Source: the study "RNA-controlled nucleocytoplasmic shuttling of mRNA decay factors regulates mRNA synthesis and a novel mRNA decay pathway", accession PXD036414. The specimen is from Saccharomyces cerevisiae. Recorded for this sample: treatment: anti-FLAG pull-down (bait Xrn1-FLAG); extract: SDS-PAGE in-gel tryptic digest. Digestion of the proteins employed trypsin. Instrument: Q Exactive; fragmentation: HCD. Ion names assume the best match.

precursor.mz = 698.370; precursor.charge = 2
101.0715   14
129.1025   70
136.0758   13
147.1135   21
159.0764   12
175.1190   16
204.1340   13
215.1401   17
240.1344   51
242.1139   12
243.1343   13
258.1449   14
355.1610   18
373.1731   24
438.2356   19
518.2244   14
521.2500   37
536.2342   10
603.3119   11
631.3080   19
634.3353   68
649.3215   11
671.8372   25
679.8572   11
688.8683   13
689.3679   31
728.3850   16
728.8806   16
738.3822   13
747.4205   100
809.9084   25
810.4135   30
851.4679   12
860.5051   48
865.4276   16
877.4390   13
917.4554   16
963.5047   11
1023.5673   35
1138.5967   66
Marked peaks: 175.1190 y1; 521.2500 y4; 634.3353 y5; 747.4205 y6; 860.5051 y7; 1023.5673 y8; 1138.5967 y9; 258.1449 b2; 373.1731 b3; 536.2342 b4; 649.3215 b5; 240.1344 b2-H2O; 355.1610 b3-H2O; 518.2244 b4-H2O; 631.3080 b5-H2O; 689.3679 parent-H2O++; 136.0758 immonium Y
Peptide matches:
1. EKDYIILSC(+57.02)VR | 99%
Modifications: carbamidomethylation on C9 | Formula: C61H102N16O19S | Monoisotopic mass: 1394.7228 Da | Matched intensity: 58% | Bond coverage: 7 of 10 | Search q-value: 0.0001 | Species: Saccharomyces cerevisiae | Observed mass: 1394.725 Da